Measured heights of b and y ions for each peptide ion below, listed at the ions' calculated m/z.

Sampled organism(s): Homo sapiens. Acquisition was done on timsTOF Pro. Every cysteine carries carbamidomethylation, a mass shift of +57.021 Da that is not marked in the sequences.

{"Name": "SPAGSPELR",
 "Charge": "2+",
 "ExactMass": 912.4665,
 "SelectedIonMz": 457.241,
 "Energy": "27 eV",
 "m_z": [256.129,288.203,313.151,400.183,417.246,514.298,601.330,626.278,658.352,729.389,739.362,826.442],
 "h": [0.155,0.446,0.357,0.258,0.155,0.488,0.507,0.230,1.000,0.286,0.225,0.169],
 "assignment": ["b3","y2","b4","b5","y3","y4","y5","b7","y6","y7","b8","y8"]}

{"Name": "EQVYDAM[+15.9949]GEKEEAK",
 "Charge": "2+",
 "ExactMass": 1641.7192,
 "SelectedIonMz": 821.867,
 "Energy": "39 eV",
 "m_z": [218.150,258.108,347.193,357.177,476.235,604.330,635.267,706.304,733.373,790.394,853.340,910.361,937.430,1008.467,1039.404,1123.494,1286.557,1296.541,1385.625,1496.621],
 "h": [1.000,0.985,0.455,0.746,0.515,0.679,0.575,0.082,0.366,0.888,0.194,0.306,0.537,0.858,0.455,0.328,0.440,0.082,0.351,0.090],
 "assignment": ["y2","b2","y3","b3","y4","y5","b5","b6","y6","y7","b7","b8","y8","y9","b9","y10","y11","b11","y12","b13"]}

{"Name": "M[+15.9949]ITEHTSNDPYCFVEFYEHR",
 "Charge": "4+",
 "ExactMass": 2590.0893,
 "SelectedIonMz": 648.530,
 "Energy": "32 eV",
 "m_z": [261.127,302.646,312.178,362.174,376.180,440.701,441.220,490.235,491.217,523.216,563.769,571.743,604.284,628.276,725.316,729.324,733.290,751.352,773.843,816.356,831.356,880.395,888.378,931.894,979.463,982.418,1045.426,1126.532],
 "h": [0.425,0.754,0.560,0.537,0.746,0.545,0.224,0.657,0.425,1.000,0.589,0.985,0.754,0.604,0.396,0.254,0.351,0.582,0.418,0.187,0.216,0.149,0.582,0.463,0.351,0.336,0.313,0.463],
 "assignment": ["b2","y4(2+)","y2","b3","y5(2+)","y6(2+)","y3","y7(2+)","b4","b9(2+)","y8(2+)","b10(2+)","y4","b5","y10(2+)","b6","b12(2+)","y5","y11(2+)","b7","y12(2+)","y6","y13(2+)","y14(2+)","y7","y15(2+)","b9","y8"]}

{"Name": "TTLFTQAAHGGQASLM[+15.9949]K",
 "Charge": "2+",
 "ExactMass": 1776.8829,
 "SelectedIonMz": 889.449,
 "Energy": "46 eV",
 "m_z": [294.148,316.187,463.255,494.264,564.303,565.301,692.361,693.360,750.381,763.398,807.403,834.436,944.462,1015.499,1028.516,1086.536,1213.596,1214.595,1284.633,1315.642,1371.665],
 "h": [0.907,0.247,0.351,0.660,0.546,0.299,0.619,0.392,0.887,0.268,0.763,0.959,0.320,0.381,0.206,0.495,1.000,0.103,0.103,0.536,0.443],
 "assignment": ["y2","b3","b4","y4","b5","y5","b6","y6","y7","b7","y8","b8","y9","y10","b10","y11","b12","y12","b13","y13","b14"]}

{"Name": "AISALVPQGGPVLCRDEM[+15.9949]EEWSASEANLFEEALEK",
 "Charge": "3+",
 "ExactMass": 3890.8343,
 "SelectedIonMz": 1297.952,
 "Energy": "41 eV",
 "m_z": [343.198,456.282,460.277,555.350,718.362,769.373,780.461,894.504,978.514,1085.019,1163.594,1178.059,1257.094,1292.637,1300.610,1401.615,1669.253],
 "h": [0.319,0.681,0.420,1.000,0.302,0.563,0.269,0.412,0.420,0.219,0.361,0.286,0.731,0.109,0.252,0.403,0.084],
 "assignment": ["b4","b5","y4","b6","y6","y14(2+)","b8","b10","y8","b20(2+)","y10","b21(2+)","b23(2+)","y11","b24(2+)","y23(2+)","y29(2+)"]}

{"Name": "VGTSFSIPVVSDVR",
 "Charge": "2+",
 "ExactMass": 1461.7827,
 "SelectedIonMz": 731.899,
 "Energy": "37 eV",
 "m_z": [258.145,274.187,389.214,476.246,492.245,575.315,579.277,674.383,692.361,771.436,789.414,884.520,971.552,1118.620,1189.610,1363.722],
 "h": [0.194,0.243,0.128,0.103,0.178,0.215,0.252,0.023,0.153,1.000,0.103,0.027,0.286,0.048,0.048,0.110],
 "assignment": ["b3","y2","y3","y4","b5","y5","b6","y6","b7","y7","b8","y8","y9","y10","b12","y13"]}

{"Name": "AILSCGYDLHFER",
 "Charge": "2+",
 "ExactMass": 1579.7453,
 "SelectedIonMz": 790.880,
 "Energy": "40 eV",
 "m_z": [298.213,304.162,385.245,451.230,545.275,588.289,602.297,701.373,765.360,816.400,880.387,979.463,993.471,1036.485,1196.515,1283.547,1396.631],
 "h": [0.608,0.629,0.594,1.000,0.434,0.531,0.238,0.552,0.287,0.322,0.434,0.420,0.091,0.364,0.602,0.364,0.147],
 "assignment": ["b3","y2","b4","y3","b5","y4","b6","y5","b7","y6","b8","y7","b9","y8","y9","y10","y11"]}

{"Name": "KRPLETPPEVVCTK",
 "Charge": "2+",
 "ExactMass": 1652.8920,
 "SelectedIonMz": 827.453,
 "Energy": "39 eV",
 "m_z": [248.160,285.203,408.191,507.260,606.328,624.383,725.430,929.476,1030.524,1048.579,1147.647,1159.566,1246.715,1369.703],
 "h": [0.253,0.532,0.772,1.000,0.139,0.607,0.759,0.633,0.671,0.772,0.684,0.291,0.367,0.152],
 "assignment": ["y2","b2","y3","y4","y5","b5","b6","y8","y9","b9","b10","y10","b11","y12"]}

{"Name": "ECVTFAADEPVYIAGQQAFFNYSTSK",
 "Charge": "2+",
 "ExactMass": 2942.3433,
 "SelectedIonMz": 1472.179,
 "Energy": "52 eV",
 "m_z": [234.145,335.193,422.225,490.197,585.288,637.265,699.331,708.302,779.339,846.399,894.366,993.468,1023.409,1064.505,1192.563,1219.530,1377.643,1382.593,1495.677],
 "h": [0.461,0.846,0.604,0.264,0.483,0.583,0.428,0.747,0.539,0.648,0.604,0.406,1.000,0.527,0.121,0.253,0.517,0.363,0.242],
 "assignment": ["y2","y3","y4","b4","y5","b5","y6","b6","b7","y7","b8","y8","b9","y9","y10","b11","y12","b12","b13"]}

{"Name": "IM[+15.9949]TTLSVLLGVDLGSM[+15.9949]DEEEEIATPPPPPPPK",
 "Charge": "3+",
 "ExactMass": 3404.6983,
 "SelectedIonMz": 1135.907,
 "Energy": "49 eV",
 "m_z": [413.745,438.271,463.222,535.324,632.377,663.338,729.429,762.407,826.482,875.491,927.530,988.575,998.567,1266.115,1646.814],
 "h": [1.000,0.363,0.562,0.688,0.363,0.300,0.913,0.575,0.725,0.562,0.125,0.875,0.538,0.712,0.387],
 "assignment": ["y8(2+)","y4","b4","y5","y6","b6","y7","b7","y8","b8","y9","b9","y10","y24(2+)","y31(2+)"]}

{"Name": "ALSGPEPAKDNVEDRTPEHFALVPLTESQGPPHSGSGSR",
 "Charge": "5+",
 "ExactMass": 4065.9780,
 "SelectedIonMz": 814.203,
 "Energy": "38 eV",
 "m_z": [262.151,272.160,406.204,441.215,463.226,469.726,550.258,577.271,590.304,641.792,687.317,692.316,748.858,784.370,790.389,797.384,846.919,881.422,889.439,903.461,938.444,938.979,953.961,966.489,1022.490,1066.502,1131.543,1145.564,1153.534,1188.085,1237.619,1282.577,1501.249],
 "h": [0.453,0.291,0.221,0.465,0.233,0.233,0.320,0.448,0.163,0.651,0.116,0.506,0.192,0.378,0.477,1.000,0.209,0.500,0.221,0.314,0.279,0.326,0.285,0.128,0.267,0.384,0.413,0.407,0.221,0.424,0.145,0.186,0.238],
 "assignment": ["y2","b3","y4","y9(2+)","y5","y10(2+)","y6","y12(2+)","b12(2+)","y13(2+)","y7","y14(2+)","y15(2+)","y8","b15(2+)","y16(2+)","y17(2+)","y9","b17(2+)","y18(2+)","y10","y19(2+)","b18(2+)","b10","b19(2+)","y11","b21(2+)","y22(2+)","y12","b22(2+)","b23(2+)","y13","b28(2+)"]}

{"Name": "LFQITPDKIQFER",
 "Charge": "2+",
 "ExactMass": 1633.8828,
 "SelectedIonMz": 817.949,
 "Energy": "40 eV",
 "m_z": [261.160,304.162,389.218,451.230,502.302,579.289,603.350,692.373,820.468,935.495,943.525,1032.547,1133.595,1246.679,1374.738],
 "h": [0.280,0.092,1.000,0.314,0.166,0.214,0.463,0.380,0.236,0.262,0.245,0.708,0.052,0.109,0.170],
 "assignment": ["b2","y2","b3","y3","b4","y4","b5","y5","y6","y7","b8","y8","y9","y10","y11"]}

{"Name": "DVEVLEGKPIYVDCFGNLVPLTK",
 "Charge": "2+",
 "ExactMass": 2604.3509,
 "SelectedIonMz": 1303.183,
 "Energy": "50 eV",
 "m_z": [344.145,443.214,458.297,556.298,557.366,870.457,1148.613],
 "h": [0.315,0.236,1.000,0.416,0.888,0.382,0.292],
 "assignment": ["b3","b4","y4","b5","y5","b8","y10"]}